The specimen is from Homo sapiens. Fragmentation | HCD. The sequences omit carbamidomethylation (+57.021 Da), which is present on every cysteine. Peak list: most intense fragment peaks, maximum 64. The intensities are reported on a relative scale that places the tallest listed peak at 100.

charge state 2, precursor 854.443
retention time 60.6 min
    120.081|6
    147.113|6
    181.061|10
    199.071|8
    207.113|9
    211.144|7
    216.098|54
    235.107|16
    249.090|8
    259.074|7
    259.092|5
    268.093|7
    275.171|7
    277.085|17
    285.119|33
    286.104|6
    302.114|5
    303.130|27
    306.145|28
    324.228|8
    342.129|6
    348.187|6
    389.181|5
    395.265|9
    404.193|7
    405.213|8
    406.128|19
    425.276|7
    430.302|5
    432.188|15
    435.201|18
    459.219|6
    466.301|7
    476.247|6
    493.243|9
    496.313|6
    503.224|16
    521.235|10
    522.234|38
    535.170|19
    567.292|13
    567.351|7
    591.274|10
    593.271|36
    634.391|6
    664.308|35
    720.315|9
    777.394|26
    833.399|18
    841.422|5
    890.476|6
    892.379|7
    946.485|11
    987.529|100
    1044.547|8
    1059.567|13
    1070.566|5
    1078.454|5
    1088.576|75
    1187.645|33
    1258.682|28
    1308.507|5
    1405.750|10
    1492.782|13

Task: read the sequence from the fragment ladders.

In neutral form, the 2+ precursor at m/z 854.443 has a mass of 1706.871 Da.

y ladder from the C-terminus, baseline water + proton = 19.018:
y1 147.113: +128.095 = K
y2 275.171: +128.058 = Q
y3 435.201: +160.030 = C(+57.02)
y4 522.234: +87.033 = S
y5 593.271: +71.037 = A
y6 664.308: +71.037 = A
y7 777.394: +113.086 = L/I
y8 890.476: +113.082 = L/I
y9 987.529: +97.053 = P
y10 1088.576: +101.047 = T
y11 1187.645: +99.069 = V
y12 1258.682: +71.037 = A
y13 1405.750: +147.068 = F
y14 1492.782: +87.032 = S
Going from the last y ion to the whole peptide (MH+): 215.10 = a mass that would fit N + T, or Q + S

With a proton (1.007) as the starting point, the b ladder from the N-terminus reads:
b2 216.098: +215.091 = a mass that would fit N + T, or Q + S
b3 303.130: +87.032 = S
b5 521.235: +218.105 = a mass that would fit A + F

Sequence with mass gaps: [215.091 Da]SFAVTPLLAASCQK. L stands for leucine or isoleucine, which have the same mass.

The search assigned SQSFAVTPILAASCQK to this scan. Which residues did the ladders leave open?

SQ accounts for the 215.091 gap (calc. 215.091).
Peptide mass: 1706.866 Da (calculated).

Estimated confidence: confident, 99%
Interpreted peaks: y1 147.113, y2 275.171, y3 435.201, y4 522.234, y5 593.271, y6 664.308, y7 777.394, y8 890.476, y9 987.529, y10 1088.576, y11 1187.645, y12 1258.682, y13 1405.750, y14 1492.782, b2 216.098, b3 303.130, b5 521.235, y10-H2O 1070.566, b2-NH3 199.071, b3-H2O 285.119, b3-NH3 286.104, b4-H2O 432.188, b5-H2O 503.224, a5 493.243, internal SF-CO 207.113, internal PI 211.144, internal SF 235.107, internal SFA 306.145, internal PIL 324.228, internal PILA 395.265, internal SFAV 405.213, internal TPIL 425.276, internal PILAA 466.301, Imm-F 120.081